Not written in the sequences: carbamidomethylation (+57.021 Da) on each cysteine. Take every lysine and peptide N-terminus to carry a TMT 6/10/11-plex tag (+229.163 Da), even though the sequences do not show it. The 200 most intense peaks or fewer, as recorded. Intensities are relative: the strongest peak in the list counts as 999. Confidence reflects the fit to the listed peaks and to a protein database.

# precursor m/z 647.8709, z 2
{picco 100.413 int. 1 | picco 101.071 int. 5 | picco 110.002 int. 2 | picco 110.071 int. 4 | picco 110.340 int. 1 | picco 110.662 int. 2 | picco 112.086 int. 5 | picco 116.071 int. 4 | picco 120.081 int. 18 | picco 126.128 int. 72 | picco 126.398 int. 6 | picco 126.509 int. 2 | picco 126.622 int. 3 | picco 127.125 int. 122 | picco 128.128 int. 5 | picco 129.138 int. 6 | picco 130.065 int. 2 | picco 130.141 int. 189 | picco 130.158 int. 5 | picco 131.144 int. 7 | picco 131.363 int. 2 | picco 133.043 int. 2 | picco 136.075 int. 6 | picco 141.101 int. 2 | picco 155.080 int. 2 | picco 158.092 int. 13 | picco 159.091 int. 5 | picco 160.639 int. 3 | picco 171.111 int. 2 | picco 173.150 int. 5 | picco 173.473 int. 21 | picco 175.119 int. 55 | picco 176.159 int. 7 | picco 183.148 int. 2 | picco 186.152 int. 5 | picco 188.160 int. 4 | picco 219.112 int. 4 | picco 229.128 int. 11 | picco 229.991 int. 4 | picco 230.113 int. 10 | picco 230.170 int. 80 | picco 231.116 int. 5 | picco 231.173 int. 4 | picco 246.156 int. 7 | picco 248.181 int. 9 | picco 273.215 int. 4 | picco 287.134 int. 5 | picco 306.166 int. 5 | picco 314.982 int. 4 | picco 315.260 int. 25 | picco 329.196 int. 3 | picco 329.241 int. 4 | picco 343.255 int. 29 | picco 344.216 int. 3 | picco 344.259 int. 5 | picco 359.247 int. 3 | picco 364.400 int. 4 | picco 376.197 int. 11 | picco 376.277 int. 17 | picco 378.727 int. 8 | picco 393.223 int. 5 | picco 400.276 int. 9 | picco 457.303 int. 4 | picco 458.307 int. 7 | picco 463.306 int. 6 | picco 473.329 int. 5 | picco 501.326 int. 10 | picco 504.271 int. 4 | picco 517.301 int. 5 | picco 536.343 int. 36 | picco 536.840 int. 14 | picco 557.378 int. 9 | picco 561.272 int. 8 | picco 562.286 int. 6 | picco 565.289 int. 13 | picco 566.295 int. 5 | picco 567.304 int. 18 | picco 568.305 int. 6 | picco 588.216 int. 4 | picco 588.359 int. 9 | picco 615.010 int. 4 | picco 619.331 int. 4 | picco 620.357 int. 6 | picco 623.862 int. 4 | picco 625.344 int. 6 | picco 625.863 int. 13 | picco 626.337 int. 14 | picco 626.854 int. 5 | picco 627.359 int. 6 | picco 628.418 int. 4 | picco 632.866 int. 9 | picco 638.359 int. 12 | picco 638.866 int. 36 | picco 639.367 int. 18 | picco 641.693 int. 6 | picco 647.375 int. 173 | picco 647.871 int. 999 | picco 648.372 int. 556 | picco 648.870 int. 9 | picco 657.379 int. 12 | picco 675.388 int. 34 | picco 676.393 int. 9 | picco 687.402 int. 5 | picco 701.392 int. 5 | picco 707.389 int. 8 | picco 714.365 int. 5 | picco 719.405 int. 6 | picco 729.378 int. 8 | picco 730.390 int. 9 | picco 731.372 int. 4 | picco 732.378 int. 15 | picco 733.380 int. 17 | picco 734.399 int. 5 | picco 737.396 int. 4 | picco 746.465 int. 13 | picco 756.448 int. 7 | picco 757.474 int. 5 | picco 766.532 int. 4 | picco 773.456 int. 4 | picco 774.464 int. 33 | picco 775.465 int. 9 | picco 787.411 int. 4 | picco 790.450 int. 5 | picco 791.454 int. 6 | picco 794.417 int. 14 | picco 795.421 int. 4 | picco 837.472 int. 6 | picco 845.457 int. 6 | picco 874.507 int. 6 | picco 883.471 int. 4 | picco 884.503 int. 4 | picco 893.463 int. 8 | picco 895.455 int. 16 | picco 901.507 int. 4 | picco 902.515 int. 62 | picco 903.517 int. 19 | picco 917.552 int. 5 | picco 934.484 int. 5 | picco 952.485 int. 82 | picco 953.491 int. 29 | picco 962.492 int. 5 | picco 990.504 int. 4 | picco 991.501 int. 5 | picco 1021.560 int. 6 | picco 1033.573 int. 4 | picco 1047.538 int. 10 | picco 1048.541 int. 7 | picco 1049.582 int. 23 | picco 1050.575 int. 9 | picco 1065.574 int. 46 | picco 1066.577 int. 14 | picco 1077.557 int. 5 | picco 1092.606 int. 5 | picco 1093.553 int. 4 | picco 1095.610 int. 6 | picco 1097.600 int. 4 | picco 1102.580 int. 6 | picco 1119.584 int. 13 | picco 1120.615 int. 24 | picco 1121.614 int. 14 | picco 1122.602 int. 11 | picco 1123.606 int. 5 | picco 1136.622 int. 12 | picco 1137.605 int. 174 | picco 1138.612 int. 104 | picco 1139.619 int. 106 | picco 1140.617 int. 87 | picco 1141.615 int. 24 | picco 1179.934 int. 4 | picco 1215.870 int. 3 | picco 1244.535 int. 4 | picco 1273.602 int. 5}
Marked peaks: y1 at 175.119, y2 at 246.156, y3 at 393.223, y5 at 620.357, y6 at 707.389, y7 at 794.417, y8 at 895.455, y9 at 952.485, b1 at 343.255, b2 at 400.276, b3 at 501.326, b4 at 588.359, b5 at 675.388, b6 at 774.464, b7 at 902.515, b8 at 1049.582, b9 at 1120.615, y1-NH3 at 158.092, y2-NH3 at 229.128, y3-NH3 at 376.197, y9-H2O at 934.484, b5-H2O at 657.379, b6-H2O at 756.448, b7-H2O at 884.503, a1 at 315.260, a3 at 473.329, a6 at 746.465, parent-H2O++ at 638.866, parent++ at 647.871, immonium Q at 101.071, immonium R-NH3 at 112.086, immonium F at 120.081, intact tag at 230.170, tag reporter at 126.128, tag reporter at 127.125, tag reporter at 128.128, tag reporter at 129.138, tag reporter at 130.141, tag reporter at 131.144, intact tag iso1 at 231.173, b1 iso1 at 344.259, parent-H2O++ iso1 at 639.367, parent++ iso1 at 648.372, parent++ iso2 at 648.870, b5 iso1 at 676.393, b6 iso1 at 775.465, y7 iso1 at 795.421, b7 iso1 at 903.517, y9 iso1 at 953.491, b9 iso1 at 1121.614
Putative peptide: LGTSSVQFAR
Match confidence: near certain, 99%
Could also be: n/a
Mods: only the fixed ones | Formula: C54[13C]4H96N15[15N]O17 | Explained intensity: 66% | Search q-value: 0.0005 | Neutral mass: 1293.727 Da | Stretches of unproven order: none

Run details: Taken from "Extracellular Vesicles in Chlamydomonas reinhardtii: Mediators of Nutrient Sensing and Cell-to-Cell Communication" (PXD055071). The sample was sourced from Chlamydomonas reinhardtii. The sample: material: extracellular vesicles from culture medium. The sample was digested using trypsin. For these measurements the instrument was Orbitrap Fusion and fragmentation was done by HCD.